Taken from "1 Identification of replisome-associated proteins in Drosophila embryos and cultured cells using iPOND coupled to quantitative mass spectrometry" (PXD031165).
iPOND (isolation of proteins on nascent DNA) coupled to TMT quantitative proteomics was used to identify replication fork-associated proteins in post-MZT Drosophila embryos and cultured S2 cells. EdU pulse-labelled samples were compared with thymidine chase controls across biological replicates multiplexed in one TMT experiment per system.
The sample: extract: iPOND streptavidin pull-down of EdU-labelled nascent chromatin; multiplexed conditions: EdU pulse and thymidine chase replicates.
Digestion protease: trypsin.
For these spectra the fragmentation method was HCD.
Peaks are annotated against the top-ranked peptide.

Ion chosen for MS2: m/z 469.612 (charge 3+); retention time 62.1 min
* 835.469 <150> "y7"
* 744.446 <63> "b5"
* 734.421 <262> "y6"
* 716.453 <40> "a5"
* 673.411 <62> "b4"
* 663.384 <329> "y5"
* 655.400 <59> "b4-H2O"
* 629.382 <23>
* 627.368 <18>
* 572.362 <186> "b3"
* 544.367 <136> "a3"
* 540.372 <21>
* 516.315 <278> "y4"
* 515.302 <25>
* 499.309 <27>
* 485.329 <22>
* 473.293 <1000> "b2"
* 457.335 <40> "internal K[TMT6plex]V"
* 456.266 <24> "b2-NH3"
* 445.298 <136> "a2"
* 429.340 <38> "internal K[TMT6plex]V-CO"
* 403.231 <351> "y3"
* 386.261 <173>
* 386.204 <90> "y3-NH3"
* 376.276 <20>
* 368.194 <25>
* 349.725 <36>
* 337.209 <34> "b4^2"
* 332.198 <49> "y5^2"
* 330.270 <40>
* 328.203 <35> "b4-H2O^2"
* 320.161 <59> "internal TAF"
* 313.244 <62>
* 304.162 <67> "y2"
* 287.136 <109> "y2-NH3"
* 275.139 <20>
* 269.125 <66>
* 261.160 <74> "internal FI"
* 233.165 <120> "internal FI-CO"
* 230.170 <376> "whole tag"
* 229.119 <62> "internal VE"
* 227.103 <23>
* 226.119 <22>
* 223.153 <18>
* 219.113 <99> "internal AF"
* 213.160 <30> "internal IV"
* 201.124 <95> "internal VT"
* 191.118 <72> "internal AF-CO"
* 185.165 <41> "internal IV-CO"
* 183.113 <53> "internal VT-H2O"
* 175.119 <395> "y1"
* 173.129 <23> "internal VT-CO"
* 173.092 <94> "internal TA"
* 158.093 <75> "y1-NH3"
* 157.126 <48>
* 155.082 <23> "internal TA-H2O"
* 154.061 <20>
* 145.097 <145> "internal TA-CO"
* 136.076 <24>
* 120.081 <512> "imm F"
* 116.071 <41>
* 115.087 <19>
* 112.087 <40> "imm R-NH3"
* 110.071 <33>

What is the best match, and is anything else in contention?
DK[TMT6plex]VTAFIVER 0.99

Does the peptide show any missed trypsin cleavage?
1: after K2.

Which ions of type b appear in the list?
b2, b3, b4 and b5.

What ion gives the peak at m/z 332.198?
Peak at m/z 332.198, assigned y5^2: the last 5 residues (FIVER), charge 2+.